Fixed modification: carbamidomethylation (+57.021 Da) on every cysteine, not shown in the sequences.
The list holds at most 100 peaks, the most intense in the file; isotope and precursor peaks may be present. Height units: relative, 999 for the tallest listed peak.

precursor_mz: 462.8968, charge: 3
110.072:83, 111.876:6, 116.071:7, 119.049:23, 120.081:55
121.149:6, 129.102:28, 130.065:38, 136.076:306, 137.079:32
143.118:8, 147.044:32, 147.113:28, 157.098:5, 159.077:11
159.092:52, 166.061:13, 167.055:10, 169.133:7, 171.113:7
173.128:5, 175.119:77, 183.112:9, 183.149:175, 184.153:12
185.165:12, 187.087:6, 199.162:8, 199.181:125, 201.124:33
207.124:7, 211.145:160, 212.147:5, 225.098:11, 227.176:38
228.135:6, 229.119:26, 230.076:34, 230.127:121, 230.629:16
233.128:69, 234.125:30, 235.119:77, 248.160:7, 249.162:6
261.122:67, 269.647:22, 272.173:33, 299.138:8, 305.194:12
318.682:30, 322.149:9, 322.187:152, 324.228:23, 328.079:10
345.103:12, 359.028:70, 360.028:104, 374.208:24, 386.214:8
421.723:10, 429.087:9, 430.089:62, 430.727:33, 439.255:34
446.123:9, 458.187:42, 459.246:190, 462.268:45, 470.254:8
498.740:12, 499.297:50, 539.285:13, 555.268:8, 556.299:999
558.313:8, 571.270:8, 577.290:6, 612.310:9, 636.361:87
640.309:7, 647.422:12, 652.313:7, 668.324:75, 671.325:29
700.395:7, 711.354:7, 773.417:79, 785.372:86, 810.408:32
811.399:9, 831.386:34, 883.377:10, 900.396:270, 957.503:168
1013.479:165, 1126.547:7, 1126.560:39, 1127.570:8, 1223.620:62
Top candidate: YPLIDNDPHFR
Confidence: 99%
Mods: none | Monoisotopic mass: 1385.6728 Da | Precursor error: -3.0 ppm | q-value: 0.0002 | From protein: NADH-ubiquinone oxidoreductase 21 kDa subunit (SMACR_06854, A0A8S8ZLN5) | Taxon: Sordaria macrospora | Stretches of unproven order: none
What each peak is: 110.072 is imm(H), 120.081 is imm(F), 136.076 is imm(Y), 137.079 is imm(Y) iso1, 175.119 is y1, 183.149 is PL-CO internal, 184.153 is PL-CO internal iso1, 199.181 is LI-CO internal, 201.124 is ID-CO internal, 207.124 is PH-CO internal, 211.145 is PL internal, 212.147 is PL internal iso1, 227.176 is LI internal, 229.119 is ID internal, 230.076 is DN internal, 230.127 is y3++, 230.629 is y3++ iso1, 233.128 is a2, 235.119 is PH internal, 261.122 is b2, 322.187 is y2, 324.228 is PLI internal, 345.103 is DND internal, 374.208 is b3, 439.255 is PLID internal, 458.187 is IDND internal, 459.246 is y3, 555.268 is y9-NH3++, 556.299 is y4, 612.310 is y10++, 668.324 is PLIDND internal, 671.325 is y5, 785.372 is y6, 831.386 is b7, 883.377 is y7-NH3, 900.396 is y7, 1013.479 is y8, 1126.560 is y9, 1127.570 is y9 iso1, 1223.620 is y10

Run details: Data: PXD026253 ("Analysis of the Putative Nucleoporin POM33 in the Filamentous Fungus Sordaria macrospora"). Sample source (organism): Sordaria macrospora. Conditions of this sample: material: mycelium; medium: biomalt maize medium (BMM), liquid; time: 3 days growth; extract: anti-TagRFP-T pulldown, in-gel tryptic digest. Protease: trypsin. The data come from Q Exactive HF. Peaks come from MaxQuant's processed lists, in which most multiply charged fragments are given as 1+.